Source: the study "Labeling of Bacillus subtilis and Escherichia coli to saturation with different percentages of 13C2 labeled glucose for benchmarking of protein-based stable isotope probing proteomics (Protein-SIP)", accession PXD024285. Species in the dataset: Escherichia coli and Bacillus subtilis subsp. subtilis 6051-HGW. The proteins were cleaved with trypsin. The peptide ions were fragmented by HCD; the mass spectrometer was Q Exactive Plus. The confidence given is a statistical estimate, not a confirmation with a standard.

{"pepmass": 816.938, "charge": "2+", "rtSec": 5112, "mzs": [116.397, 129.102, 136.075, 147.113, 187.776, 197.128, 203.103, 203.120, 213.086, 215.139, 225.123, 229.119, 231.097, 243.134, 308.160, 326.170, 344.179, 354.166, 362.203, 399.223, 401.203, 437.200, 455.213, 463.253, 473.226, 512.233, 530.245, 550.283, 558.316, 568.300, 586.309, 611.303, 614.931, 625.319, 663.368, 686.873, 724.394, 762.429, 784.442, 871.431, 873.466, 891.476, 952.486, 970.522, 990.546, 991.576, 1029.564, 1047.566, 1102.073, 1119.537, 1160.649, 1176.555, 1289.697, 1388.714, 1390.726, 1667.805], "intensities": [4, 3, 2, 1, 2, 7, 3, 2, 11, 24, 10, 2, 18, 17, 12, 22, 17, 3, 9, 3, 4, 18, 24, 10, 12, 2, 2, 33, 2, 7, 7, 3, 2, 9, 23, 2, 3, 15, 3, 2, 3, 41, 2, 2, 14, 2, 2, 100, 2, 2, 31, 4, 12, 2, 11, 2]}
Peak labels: 129.102 y1-18; 147.113 y1; 203.103 internal TE-28; 213.086 internal TE-18; 215.139 a2; 225.123 b2-18; 229.119 internal VE; 231.097 internal TE; 243.134 b2; 326.170 b3-18; 344.179 b3; 362.203 y4; 399.223 internal ELGV; 401.203 internal TELG; 455.213 b4-18; 463.253 y5; 473.226 b4; 550.283 y6; 558.316 a5; 568.300 b5-18; 586.309 b5; 625.319 b6-18; 663.368 y7; 686.873 y14-18^2; 724.394 b7-18; 762.429 y8; 871.431 b8; 873.466 y9-18; 891.476 y9; 952.486 b9-18; 970.522 b9; 990.546 y10; 1029.564 y11-18; 1047.566 y11; 1160.649 y12; 1289.697 y13; 1390.726 y14
Match: ELTELGVEVISTGGTK
Match confidence: near certain, 99%
Theoretical neutral mass: 1631.8618 Da
Matched intensity: 87%
Backbone bonds with an ion: 12 of 15
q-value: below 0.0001
Organism: Bacillus subtilis
Observed mass: 1631.861 Da
Residues the ladder does not order: E1-L2, G13-T15